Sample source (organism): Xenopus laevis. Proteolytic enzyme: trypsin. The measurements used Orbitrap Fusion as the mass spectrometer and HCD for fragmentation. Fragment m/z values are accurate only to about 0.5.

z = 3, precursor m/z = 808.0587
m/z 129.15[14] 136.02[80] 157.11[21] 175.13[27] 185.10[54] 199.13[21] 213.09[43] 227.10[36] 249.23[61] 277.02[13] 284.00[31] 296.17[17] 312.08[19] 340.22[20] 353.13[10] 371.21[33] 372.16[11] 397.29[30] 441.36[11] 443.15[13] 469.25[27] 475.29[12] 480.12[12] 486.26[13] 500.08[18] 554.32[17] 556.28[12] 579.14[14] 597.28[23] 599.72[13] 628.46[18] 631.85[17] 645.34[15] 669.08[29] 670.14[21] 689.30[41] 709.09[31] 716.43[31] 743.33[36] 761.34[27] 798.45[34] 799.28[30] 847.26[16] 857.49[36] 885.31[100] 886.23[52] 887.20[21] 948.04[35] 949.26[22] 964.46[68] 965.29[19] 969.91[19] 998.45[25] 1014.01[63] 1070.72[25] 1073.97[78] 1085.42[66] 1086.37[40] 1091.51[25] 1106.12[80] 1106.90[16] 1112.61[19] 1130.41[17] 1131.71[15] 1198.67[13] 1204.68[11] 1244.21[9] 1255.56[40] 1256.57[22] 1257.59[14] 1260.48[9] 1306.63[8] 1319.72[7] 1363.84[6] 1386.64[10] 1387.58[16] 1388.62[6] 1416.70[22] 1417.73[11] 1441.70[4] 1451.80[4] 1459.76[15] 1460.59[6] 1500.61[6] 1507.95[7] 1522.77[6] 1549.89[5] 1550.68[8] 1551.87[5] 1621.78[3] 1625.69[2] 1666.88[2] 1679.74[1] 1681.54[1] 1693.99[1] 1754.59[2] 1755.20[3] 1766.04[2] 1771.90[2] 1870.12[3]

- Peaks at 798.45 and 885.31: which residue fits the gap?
  The separation is 86.86, consistent with serine (S) at residue mass 87.03.

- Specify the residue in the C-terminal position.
  It is arginine (R).

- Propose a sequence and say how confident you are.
  LYPELEQYMGLSLSEDEIHR, probability 0.99

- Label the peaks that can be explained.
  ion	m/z
immonium Y	136.02
y1	175.13
y3^2	213.09
a2	249.23
b2	277.02
y2	312.08
y7^2	443.15
a4	475.29
y4	554.32
y10^2	599.72
y11^2	628.46
y5 or b11^2	669.08
y18^3	716.43
y6	798.45
y7	885.31
y7 iso1	886.23
y8	998.45
y18^2	1073.97
y9	1085.42
y9 iso1	1086.37
y10	1198.67
y11	1255.56
y11 iso1	1256.57
b11-18	1319.72
y12	1386.64
y13	1549.89

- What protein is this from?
  Sdcbp protein (sdcbp.S, Q7ZYM5), residues 49 to 68; number of other genes with the same peptide: 1.